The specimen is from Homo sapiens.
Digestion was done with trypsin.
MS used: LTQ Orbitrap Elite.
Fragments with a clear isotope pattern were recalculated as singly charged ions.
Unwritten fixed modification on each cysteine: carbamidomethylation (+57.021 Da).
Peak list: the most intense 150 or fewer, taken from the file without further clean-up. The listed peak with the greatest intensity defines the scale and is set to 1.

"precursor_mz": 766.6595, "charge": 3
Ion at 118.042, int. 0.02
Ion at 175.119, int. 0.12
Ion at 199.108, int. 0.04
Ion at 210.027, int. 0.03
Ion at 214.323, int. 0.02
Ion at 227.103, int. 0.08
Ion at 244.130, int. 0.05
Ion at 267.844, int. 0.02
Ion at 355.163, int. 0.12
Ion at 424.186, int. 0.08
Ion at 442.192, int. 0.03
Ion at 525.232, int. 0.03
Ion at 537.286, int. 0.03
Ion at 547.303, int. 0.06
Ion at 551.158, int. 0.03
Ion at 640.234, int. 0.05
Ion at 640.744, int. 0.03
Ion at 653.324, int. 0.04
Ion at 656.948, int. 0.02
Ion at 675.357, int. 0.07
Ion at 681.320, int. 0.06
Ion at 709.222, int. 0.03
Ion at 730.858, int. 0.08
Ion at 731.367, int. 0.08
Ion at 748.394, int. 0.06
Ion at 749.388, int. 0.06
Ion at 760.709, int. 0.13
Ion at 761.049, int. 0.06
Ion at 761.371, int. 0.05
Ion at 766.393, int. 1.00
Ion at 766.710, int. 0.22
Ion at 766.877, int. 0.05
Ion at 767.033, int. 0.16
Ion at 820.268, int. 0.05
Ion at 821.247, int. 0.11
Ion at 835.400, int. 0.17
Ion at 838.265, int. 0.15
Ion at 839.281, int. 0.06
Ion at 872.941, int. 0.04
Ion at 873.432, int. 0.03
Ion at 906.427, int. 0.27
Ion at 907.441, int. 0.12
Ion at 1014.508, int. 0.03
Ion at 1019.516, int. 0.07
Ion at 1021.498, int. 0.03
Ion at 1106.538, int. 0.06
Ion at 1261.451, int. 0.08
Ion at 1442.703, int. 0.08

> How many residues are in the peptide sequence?
It contains 19 residues.

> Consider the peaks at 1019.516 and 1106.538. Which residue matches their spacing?
The observed gap, 87.022, agrees with the residue mass of serine (S), 87.032.

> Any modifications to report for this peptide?
Yes, the peptide carries oxidation on M2.

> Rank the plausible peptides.
1) CM(+15.99)ENSAEPEQSLACQCLVR [firm]

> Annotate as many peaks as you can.
175.119 [y1], 199.108 [internal EP-CO], 227.103 [internal EP], 355.163 [internal PEQ], 442.192 [internal PEQS], 547.303 [y4], 551.158 [b4], 675.357 [y5], 709.222 [b6], 730.858 [y12^2], 820.268 [b7-H2O], 821.247 [b7-NH3], 835.400 [y6], 838.265 [b7], 906.427 [y7], 1019.516 [y8], 1106.538 [y9], 1261.451 [b11-H2O], 1442.703 [y12-H2O]